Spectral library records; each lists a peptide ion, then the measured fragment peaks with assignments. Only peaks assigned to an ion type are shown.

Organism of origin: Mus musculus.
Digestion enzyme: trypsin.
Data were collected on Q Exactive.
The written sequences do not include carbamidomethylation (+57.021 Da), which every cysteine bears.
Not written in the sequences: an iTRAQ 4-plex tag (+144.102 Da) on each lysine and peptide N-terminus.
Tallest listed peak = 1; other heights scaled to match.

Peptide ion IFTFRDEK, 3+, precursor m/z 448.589
<peaks>
{120.081, 1.00} F immonium,
{145.109, 0.63} whole tag,
{230.198, 0.06} a1,
{258.192, 0.08} b1,
{291.215, 0.99} y1,
{402.246, 0.19} y2-H2O,
{405.259, 0.26} b2,
{411.214, 0.05} y5-NH3^2,
{420.257, 0.23} y2,
{470.254, 0.07} y6^2,
{488.298, 0.12} b3-H2O,
{535.284, 0.21} y3,
{543.789, 0.43} y7^2,
{674.359, 0.07} y4-NH3,
{821.430, 0.05} y5-NH3,
{922.477, 0.05} y6-NH3
</peaks>
Probability: 99%